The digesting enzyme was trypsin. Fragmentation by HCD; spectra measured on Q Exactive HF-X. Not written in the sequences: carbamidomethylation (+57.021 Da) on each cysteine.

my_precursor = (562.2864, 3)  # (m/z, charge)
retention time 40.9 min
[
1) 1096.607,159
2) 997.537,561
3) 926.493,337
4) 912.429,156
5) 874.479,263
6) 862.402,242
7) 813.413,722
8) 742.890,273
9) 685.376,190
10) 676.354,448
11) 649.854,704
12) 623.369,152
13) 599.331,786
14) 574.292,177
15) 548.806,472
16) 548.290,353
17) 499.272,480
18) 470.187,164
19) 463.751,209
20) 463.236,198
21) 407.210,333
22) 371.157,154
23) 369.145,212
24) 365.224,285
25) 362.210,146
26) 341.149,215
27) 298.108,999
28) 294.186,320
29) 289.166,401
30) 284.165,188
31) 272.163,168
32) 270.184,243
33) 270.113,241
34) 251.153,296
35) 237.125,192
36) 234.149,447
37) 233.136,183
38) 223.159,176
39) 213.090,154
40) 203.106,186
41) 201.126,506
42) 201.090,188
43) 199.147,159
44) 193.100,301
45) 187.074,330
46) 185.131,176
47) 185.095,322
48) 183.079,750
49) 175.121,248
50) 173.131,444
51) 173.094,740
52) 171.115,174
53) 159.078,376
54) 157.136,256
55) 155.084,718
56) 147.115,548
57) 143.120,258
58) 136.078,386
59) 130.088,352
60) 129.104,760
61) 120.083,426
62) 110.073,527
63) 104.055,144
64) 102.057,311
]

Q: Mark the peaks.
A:
* 147.115 = y1+ +K
* 234.149 = y2+ +S
* 362.210 = y3+ +Q
* 548.290 = y4+ +W
* 676.354 = y5+ +Q
* 813.413 = y6+ +H
* 407.210 = y6++
* 926.493 = y7+ +L
* 463.751 = y7++
* 997.537 = y8+ +A
* 499.272 = y8++
* 1096.607 = y9+ +V
* 548.806 = y9++
* 599.331 = y10++ +T
* 649.854 = y11++ +T
* 685.376 = y12++ +A
* 742.890 = y13++ +D
* 201.090 = b2+ +EA
* 129.104 = y1-H2O+
* 130.088 = y1-NH3+
* 183.079 = b2-H2O+
* 298.108 = b3-H2O+
* 369.145 = b4-H2O+
* 102.057 = a1+
* 173.094 = a2+
* 143.120 = internal VA-CO
* 157.136 = internal AL-CO
* 159.078 = internal AD-CO
* 171.115 = internal VA
* 173.131 = internal TV-CO
* 185.095 = internal TT-H2O
* 185.131 = internal AL
* 187.074 = internal AD
* 201.126 = internal TV
* 203.106 = internal TT
* 223.159 = internal LH-CO
* 251.153 = internal LH
* 272.163 = internal TVA
* 110.073 = H immonium

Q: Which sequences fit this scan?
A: EADATTVALHQWQSK - 0.90

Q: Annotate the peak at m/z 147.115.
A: What appears at m/z 147.115 is y1+, namely the last residue (K), charge 1+.

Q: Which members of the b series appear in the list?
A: b2.

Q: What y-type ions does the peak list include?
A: y1, y2, y3, y4, y5, y6, y7, y8, y9, y10, y11, y12 and y13.